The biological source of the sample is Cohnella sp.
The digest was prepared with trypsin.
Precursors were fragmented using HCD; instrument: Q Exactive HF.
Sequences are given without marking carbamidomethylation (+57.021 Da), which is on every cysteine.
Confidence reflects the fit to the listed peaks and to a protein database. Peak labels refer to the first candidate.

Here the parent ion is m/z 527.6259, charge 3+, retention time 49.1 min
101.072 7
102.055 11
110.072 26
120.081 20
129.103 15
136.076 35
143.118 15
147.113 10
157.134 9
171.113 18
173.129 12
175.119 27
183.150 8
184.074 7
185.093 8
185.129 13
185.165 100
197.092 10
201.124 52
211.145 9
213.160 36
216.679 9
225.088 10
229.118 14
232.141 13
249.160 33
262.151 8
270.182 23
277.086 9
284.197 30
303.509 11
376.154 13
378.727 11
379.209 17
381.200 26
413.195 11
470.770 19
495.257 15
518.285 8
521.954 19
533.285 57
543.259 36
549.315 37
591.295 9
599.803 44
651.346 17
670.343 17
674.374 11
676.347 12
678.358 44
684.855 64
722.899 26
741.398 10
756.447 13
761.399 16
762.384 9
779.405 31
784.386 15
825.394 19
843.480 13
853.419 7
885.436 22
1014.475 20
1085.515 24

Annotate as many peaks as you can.
m/z 175.119: y1 +R
m/z 533.285: y4 +PNF
m/z 670.343: y5 +H
m/z 784.386: y6 +N
m/z 885.436: y7 +T
m/z 1014.475: y8 +E
m/z 1085.515: y9 +A
m/z 543.259: y9^2
m/z 599.803: y10^2 +L
m/z 684.855: y12^2 +GL
m/z 741.398: y13^2 +L
m/z 213.160: b2 +VL
m/z 270.182: b3 +G
m/z 591.295: y10-NH3^2
m/z 676.347: y12-NH3^2
m/z 185.165: a2
m/z 521.954: parent-NH3^3
m/z 143.118: internal LG-CO
m/z 157.134: internal LA-CO
m/z 171.113: internal LG
m/z 185.129: internal LA
m/z 284.197: internal LGL
m/z 102.055: immonium E
m/z 110.072: immonium H
m/z 120.081: immonium F

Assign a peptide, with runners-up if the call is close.
#1 VLGLLAETNHPNFR, 0.99

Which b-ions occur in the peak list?
b2 and b3.